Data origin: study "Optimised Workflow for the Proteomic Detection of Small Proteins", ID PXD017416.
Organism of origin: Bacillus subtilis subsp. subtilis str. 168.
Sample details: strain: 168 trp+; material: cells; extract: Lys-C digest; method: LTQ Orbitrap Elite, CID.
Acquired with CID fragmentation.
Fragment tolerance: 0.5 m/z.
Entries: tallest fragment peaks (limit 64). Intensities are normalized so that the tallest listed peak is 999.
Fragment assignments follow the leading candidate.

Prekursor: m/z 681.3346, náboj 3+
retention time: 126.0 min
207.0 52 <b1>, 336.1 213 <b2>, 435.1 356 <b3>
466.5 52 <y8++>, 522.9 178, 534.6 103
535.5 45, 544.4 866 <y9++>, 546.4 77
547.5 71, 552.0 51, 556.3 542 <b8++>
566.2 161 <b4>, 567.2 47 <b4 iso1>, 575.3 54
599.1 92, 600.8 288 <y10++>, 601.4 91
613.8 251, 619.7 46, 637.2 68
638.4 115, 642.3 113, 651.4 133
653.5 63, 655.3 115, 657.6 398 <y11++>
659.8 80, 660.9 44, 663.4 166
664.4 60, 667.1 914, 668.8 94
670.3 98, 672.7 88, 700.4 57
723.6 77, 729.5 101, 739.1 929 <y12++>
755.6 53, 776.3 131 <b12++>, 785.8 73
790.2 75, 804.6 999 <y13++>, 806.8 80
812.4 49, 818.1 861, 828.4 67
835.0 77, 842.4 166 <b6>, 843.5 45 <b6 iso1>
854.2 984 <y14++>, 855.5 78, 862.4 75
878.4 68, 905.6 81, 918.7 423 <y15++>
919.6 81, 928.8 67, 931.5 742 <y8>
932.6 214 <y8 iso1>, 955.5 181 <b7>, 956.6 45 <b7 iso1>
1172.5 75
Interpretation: (+43.01)-YEVMYIIRPNIDEESK
Confidence in the match: 0.90
Formula: C90H140N22O30S
Mass error: -0.3 ppm
Cleavages seen: 9 of 15
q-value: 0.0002
From protein: Small ribosomal subunit protein bS6 (rpsF, P21468)
Residues: 4-19
Neutral mass: 2040.982 Da